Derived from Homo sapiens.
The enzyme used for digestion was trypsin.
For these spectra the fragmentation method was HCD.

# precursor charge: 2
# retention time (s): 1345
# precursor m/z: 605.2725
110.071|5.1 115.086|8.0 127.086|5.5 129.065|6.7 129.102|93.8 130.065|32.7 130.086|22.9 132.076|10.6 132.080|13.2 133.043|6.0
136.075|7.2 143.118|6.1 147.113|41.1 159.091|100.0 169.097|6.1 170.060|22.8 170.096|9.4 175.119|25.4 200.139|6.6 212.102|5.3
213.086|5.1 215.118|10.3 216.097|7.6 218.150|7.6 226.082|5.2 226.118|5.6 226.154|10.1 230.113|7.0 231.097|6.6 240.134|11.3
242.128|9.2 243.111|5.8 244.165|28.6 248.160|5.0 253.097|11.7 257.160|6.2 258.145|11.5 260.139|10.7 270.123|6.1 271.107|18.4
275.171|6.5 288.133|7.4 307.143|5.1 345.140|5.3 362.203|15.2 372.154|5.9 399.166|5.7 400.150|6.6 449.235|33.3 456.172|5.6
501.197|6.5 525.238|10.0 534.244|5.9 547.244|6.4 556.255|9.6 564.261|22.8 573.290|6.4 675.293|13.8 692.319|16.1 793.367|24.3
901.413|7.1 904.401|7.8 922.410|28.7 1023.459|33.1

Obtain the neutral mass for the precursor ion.
Neutral mass: 1208.530 Da; formula: (m/z − 1.00728) × 2.

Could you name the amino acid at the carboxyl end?
Lysine, K.

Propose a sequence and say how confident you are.
1. WTETQDSSQK [99%]

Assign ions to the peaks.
{"129.10": "y1-H2O", "130.09": "y1-NH3", "147.11": "y1", "159.09": "imm(W)", "212.10": "internal TQ-H2O", "213.09": "internal TE-H2O", "216.10": "internal SQ", "230.11": "internal TQ", "231.10": "internal TE", "257.16": "y2-H2O", "258.15": "y2-NH3", "260.14": "a2", "270.12": "b2-H2O", "275.17": "y2", "288.13": "b2", "345.14": "internal TQD", "362.20": "y3", "399.17": "b3-H2O", "449.24": "y4", "564.26": "y5", "675.29": "y6-NH3", "692.32": "y6", "793.37": "y7", "904.40": "y8-H2O", "922.41": "y8", "1023.46": "y9"}

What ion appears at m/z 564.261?
Assignment for m/z 564.261: y5, i.e. the last 5 residues (DSSQK), charge 1+.

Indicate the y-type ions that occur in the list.
y1, y2, y3, y4, y5, y6, y7, y8 and y9.

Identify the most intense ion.
m/z 159.091 corresponds to imm(W), i.e. the immonium ion of tryptophan.